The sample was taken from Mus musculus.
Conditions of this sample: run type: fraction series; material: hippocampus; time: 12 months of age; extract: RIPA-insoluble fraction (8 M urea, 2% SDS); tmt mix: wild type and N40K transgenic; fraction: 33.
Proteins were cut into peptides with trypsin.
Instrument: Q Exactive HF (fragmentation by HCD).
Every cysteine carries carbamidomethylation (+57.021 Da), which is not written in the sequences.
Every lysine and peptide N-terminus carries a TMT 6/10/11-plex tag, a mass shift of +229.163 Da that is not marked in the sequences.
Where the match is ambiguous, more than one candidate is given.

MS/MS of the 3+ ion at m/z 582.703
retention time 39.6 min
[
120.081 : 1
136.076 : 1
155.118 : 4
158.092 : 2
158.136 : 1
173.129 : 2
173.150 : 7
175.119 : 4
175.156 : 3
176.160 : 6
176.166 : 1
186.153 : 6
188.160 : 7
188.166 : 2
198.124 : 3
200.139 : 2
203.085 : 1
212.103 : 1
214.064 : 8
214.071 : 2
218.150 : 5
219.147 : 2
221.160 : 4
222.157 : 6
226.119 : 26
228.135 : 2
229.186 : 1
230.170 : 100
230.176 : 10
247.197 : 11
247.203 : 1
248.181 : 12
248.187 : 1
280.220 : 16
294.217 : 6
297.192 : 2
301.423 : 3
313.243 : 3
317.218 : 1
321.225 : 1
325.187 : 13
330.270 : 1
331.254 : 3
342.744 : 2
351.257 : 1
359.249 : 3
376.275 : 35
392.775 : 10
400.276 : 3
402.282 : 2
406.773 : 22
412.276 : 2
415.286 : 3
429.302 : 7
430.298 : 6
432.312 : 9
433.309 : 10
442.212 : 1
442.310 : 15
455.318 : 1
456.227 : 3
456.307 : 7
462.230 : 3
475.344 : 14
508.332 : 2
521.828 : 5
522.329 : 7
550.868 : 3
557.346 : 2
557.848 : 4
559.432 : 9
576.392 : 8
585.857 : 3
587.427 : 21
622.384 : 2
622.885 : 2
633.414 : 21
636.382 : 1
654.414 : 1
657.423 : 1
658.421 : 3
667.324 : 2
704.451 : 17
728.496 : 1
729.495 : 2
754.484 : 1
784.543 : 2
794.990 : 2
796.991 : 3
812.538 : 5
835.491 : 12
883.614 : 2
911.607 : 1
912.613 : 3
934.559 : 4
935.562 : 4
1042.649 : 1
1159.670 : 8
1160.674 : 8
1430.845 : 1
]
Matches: {"KPQVMAGTVK": "99%"}
PTMs: only the fixed ones; Theoretical neutral mass: 1745.0842 Da; Share of listed intensity explained: 54%; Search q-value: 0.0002; From protein: Pescadillo homolog (Pes1, Q9EQ61); Organism: Mus musculus; Measured neutral mass: 1745.087 Da
Annotated peaks: 230.17 = intact tag, 294.22 = b1++, 325.19 = internal PQV, 342.74 = b2++, 359.25 = y1-NH3, 376.28 = y1, 406.77 = b3++, 456.23 = internal PQVM, 456.31 = b4++, 475.34 = y2, 521.83 = b5++, 557.35 = b6++, 559.43 = a1, 576.39 = y3, 585.86 = b7++, 587.43 = b1, 633.41 = y4, 636.38 = b8++, 704.45 = y5, 784.54 = a3, 812.54 = b3, 835.49 = y6, 883.61 = a4, 911.61 = b4, 934.56 = y7, 935.56 = y7 isotope, 1042.65 = b5, 1159.67 = y9, 1160.67 = y9 isotope